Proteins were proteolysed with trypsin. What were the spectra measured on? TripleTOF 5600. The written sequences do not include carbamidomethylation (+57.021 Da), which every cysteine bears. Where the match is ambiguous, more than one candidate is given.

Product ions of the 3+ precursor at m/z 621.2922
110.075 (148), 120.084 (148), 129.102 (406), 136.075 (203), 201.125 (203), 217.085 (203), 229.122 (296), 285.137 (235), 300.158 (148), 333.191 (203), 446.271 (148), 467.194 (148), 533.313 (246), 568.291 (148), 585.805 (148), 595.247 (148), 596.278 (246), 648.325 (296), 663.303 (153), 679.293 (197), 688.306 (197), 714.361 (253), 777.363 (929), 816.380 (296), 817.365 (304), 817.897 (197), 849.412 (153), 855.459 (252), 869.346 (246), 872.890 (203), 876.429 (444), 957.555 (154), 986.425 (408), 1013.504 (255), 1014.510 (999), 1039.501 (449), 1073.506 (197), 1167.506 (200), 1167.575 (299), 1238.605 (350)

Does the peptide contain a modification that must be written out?
Nope.

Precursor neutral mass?
1860.855 Da, obtained as 3 × (m/z − 1.00728).

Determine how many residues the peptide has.
17 residues long.

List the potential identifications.
VEGNSHAQYVEDSITGR
Estimated confidence: 99%

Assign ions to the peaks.
m/z 136.075: imm. Y
m/z 201.125: a2
m/z 229.122: b2
m/z 333.191: y3
m/z 446.271: y4
m/z 533.313: y5
m/z 648.325: y6
m/z 777.363: y7
m/z 872.890: y16-H2O 2+
m/z 876.429: y8
m/z 986.425: b9
m/z 1039.501: y9
m/z 1167.575: y10
m/z 1238.605: y11

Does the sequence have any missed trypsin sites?
Count: 0.

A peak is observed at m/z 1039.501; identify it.
The peak at m/z 1039.501 is y9: the last 9 residues (YVEDSITGR), charge 1+.